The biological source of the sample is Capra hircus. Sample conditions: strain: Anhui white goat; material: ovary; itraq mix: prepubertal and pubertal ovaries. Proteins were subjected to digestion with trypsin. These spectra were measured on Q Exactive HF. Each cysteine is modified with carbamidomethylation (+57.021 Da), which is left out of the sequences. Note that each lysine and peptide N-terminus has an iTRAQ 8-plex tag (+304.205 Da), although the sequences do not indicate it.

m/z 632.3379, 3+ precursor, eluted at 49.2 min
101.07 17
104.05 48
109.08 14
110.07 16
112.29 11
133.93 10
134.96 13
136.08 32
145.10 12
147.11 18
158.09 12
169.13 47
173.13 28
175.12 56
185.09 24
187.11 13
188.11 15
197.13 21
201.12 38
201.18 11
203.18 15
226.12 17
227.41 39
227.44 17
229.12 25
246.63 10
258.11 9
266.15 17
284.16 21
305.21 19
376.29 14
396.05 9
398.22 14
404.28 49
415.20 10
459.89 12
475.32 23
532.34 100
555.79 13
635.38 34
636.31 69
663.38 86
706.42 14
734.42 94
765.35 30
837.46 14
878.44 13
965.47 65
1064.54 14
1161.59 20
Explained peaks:
- 175.12: y1
- 636.31: y5
- 765.35: y6
- 878.44: y7
- 965.47: y8
- 1064.54: y9
- 1161.59: y10
- 404.28: b1
- 475.32: b2
- 532.34: b3
- 663.38: b4
- 734.42: b5
- 158.09: y1-NH3
- 415.20: y3-NH3
- 376.29: a1
- 635.38: a4
- 706.42: a5
- 169.13: internal PV-CO
- 173.13: internal SL-CO
- 187.11: internal VS
- 197.13: internal PV
- 201.12: internal SL
- 266.15: internal PVS-H2O
- 284.16: internal PVS
- 101.07: Imm-Q
- 104.05: Imm-M
ID: VAGMAPVSLEGFQER (99%)
Modifications: only the fixed ones
Formula: C76[13C]7H135N22[15N]O25S
Calculated monoisotopic mass: 1893.9925 Da
Error: -0.4 ppm
Share of listed intensity explained: 71%
Observed mass: 1893.992 Da
Order not fixed by the main ion series: G11-E14